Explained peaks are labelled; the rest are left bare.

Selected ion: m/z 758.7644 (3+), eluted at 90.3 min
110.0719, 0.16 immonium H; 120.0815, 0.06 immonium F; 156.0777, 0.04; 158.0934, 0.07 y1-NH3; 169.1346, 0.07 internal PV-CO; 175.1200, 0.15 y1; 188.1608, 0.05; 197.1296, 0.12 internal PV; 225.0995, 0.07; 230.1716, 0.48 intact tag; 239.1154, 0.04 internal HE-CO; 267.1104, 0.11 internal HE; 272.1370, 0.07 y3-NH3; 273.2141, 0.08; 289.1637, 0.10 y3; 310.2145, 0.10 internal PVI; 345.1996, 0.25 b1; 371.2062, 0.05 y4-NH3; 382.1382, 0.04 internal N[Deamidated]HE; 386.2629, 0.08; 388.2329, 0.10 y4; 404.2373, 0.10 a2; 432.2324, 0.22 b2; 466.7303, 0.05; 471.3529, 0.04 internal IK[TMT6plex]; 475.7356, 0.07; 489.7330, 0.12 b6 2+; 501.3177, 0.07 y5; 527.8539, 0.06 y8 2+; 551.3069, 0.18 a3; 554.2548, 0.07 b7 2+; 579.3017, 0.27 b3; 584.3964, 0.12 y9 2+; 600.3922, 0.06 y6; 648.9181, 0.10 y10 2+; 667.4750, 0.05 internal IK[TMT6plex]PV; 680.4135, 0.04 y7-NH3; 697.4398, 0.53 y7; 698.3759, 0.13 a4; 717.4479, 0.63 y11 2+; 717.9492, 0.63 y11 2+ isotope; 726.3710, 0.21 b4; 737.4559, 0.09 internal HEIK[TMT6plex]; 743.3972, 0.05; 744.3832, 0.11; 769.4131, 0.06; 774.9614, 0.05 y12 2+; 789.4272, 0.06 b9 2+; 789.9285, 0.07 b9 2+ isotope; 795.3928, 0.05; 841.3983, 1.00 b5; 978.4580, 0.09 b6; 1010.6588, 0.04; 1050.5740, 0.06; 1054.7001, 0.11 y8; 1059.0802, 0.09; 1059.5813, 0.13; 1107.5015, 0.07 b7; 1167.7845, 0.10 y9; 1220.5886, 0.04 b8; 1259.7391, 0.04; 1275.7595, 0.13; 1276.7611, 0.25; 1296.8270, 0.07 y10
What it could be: {"[TMT6plex]-DSFFN[Deamidated]HEIK[TMT6plex]PVIVGGR": 0.99}
Modified residues: a TMT 6/10/11-plex tag on the N-terminus, deamidation on N5 and a TMT 6/10/11-plex tag on K9
Formula: C99[13C]8H166N24[15N]2O28
Error: +6.1 ppm
Bond coverage: 14 of 15
Protein: Pyruvate:ferredoxin oxidoreductase (Dhaf_0054, B8FY18)

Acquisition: The sample originates from Desulfitobacterium hafniense DCB-2. Sample conditions: strain: DCB-2; material: cells; extract: OFF-Gel peptide fraction; fraction: 05. Proteins were cut into peptides with trypsin. Fragmentation: HCD; instrument: Orbitrap Fusion Lumos.